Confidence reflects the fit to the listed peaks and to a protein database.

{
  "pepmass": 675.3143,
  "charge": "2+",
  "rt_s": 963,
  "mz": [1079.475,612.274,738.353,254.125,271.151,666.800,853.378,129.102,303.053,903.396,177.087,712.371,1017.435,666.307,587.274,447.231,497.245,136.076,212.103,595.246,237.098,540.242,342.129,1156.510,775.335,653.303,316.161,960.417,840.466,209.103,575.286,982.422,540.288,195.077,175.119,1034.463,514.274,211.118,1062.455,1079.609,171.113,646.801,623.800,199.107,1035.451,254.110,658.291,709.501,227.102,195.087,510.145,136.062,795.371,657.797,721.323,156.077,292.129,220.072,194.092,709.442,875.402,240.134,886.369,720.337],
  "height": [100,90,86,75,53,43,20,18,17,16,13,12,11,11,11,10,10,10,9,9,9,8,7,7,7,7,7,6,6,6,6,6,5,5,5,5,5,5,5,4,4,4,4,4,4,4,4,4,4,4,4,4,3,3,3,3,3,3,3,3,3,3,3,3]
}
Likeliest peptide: NRPEDYQGGRTG (near certain)
Mods: none; Matched intensity: 78%; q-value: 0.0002; From protein: Protein disulfide-isomerase A6 (PDIA6, Q15084); Specificity: one end was not made by the enzyme
Marked peaks:
  177.087 y2
  447.231 y5
  575.286 y6
  738.353 y7
  853.378 y8
  982.422 y9
  1079.475 y10
  540.242 y10^2
  271.151 b2
  497.245 b4
  612.274 b5
  775.335 b6
  903.396 b7
  960.417 b8
  1017.435 b9
  587.274 b10^2
  316.161 y3-17
  720.337 y7-18
  721.323 y7-17
  1062.455 y10-17
  254.125 b2-17
  595.246 b5-17
  886.369 b7-17
  1156.510 b10-17
  875.402 a7
  666.307 prec-18^2
  666.800 prec-17^2
  199.107 int(PE-28)
  227.102 int(PE)
  292.129 int(YQ)
  342.129 int(PED)
  136.076 imm(Y)

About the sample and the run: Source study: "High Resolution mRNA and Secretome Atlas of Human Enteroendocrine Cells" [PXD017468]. The sample was taken from Homo sapiens. Conditioned medium collected 24 h after 10 µM forskolin stimulation; 10 kDa filtrate peptides desalted by C18 and SCX STAGE tips; nano-LC on Poroshell C18 (95 min gradient), Orbitrap HF-X, data-dependent top-15 HCD. Sample details: material: organoid conditioned medium; treatment: forskolin; dose: 10 µM; time: 24 h secretion after 5 days differentiation; extract: 10 kDa filtrate, endogenous peptides. Proteins were proteolysed with trypsin. The fragmentation method was HCD.